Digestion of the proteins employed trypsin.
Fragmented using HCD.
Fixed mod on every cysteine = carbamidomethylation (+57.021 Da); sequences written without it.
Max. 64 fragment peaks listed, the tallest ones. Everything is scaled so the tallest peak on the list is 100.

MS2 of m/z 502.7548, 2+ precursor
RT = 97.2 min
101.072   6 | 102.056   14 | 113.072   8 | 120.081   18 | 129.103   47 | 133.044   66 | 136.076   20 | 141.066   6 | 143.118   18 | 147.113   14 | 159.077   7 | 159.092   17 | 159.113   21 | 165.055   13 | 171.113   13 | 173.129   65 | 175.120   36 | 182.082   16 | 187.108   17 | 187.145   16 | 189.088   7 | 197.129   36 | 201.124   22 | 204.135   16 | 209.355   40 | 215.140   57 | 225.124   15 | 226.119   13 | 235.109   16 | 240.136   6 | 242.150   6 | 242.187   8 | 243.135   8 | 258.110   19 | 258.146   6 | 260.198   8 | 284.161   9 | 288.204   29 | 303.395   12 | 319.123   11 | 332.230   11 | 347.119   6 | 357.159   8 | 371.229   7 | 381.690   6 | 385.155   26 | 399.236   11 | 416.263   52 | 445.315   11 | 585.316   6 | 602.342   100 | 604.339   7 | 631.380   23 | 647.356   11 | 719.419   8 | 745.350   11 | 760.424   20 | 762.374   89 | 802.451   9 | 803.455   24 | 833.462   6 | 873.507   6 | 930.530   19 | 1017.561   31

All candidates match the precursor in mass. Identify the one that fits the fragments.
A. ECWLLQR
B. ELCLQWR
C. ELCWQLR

Option C, ELCWQLR.

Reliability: 0.99
Fragment annotation: 101.072 is Imm-Q, 102.056 is a1, 133.044 is Imm-C(cam), 159.092 is Imm-W, 175.120 is y1, 215.140 is a2, 225.124 is b2-H2O, 243.135 is b2, 288.204 is y2, 381.690 is y5++, 385.155 is b3-H2O, 399.236 is y3-NH3, 416.263 is y3, 585.316 is y4-NH3, 602.342 is y4, 745.350 is y5-NH3, 762.374 is y5